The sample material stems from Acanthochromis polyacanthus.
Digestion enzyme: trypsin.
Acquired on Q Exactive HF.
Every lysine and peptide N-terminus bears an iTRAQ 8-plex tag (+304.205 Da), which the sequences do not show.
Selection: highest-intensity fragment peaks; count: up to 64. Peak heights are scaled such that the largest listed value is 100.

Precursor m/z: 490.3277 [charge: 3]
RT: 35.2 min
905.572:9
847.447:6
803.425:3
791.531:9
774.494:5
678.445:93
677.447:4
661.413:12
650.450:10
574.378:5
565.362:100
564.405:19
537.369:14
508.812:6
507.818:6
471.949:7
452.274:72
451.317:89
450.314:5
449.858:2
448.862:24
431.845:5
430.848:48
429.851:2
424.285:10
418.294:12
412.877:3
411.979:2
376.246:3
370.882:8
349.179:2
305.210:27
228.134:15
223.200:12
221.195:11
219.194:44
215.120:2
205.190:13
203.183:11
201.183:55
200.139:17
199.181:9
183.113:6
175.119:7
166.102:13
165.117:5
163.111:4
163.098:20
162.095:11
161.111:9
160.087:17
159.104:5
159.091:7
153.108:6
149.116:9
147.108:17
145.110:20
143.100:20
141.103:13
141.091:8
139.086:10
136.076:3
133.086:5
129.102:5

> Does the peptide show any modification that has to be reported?
Nope.

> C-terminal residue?
Lysine, i.e. K.

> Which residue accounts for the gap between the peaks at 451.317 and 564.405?
Peak-to-peak difference 113.088; matches leucine or isoleucine (L/I), residue mass 113.084.

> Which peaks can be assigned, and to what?
* 200.139 = internal IN-CO
* 228.134 = internal IN
* 305.210 = whole tag
* 424.285 = a1
* 451.317 = y1
* 537.369 = a2
* 564.405 = y2
* 565.362 = b2
* 650.450 = a3
* 661.413 = y3-NH3
* 678.445 = b3
* 774.494 = y4-NH3
* 791.531 = b4
* 905.572 = b5

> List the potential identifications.
FLLINLK [99%]

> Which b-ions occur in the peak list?
b2, b3, b4 and b5.